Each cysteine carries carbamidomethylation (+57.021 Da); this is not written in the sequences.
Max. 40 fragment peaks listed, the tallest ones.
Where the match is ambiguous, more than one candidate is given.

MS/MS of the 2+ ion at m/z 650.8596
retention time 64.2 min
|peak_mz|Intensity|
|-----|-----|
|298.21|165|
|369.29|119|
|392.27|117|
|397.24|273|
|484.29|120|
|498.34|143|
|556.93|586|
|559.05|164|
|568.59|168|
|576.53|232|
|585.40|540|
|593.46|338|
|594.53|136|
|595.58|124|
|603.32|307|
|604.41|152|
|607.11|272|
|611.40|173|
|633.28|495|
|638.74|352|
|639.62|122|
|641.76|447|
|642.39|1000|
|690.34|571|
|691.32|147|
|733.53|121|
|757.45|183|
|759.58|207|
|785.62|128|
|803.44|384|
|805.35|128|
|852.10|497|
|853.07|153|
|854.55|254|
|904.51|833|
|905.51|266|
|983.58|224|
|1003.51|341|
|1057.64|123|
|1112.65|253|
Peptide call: SPIVTISREEGL
Reliability: 99%
Chemical formula: C56H97N15O20; Monoisotopic mass: 1299.7034 Da; Precursor mass error: +0.9 ppm; Matched intensity: 55%; Cleavage: one end was not made by the enzyme
Assigned peaks: y5 at 603.32, y6 +S at 690.34, y7 +I at 803.44, y8 +T at 904.51, y9 +V at 1003.51, y10++ +I at 559.05, b3 +SPI at 298.21, b4 +V at 397.24, b5 +T at 498.34, b6 +I at 611.40, b8 +SR at 854.55, b9 +E at 983.58, b10 +E at 1112.65, b10++ at 556.93, b6-H2O at 593.46, a4 at 369.29, parent-H2O++ at 641.76, b6-H2O isotope at 594.53, y5 isotope at 604.41, y6 isotope at 691.32, y8 isotope at 905.51

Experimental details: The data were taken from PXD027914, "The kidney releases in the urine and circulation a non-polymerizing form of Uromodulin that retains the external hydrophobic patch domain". Sample origin: Homo sapiens. Conditions of this sample: method: Orbitrap Fusion Lumos, chymotrypsin digest, CID. The digestion used chymotrypsin. The experiment used CID for fragmentation. Fragment m/z values are accurate only to about 0.5.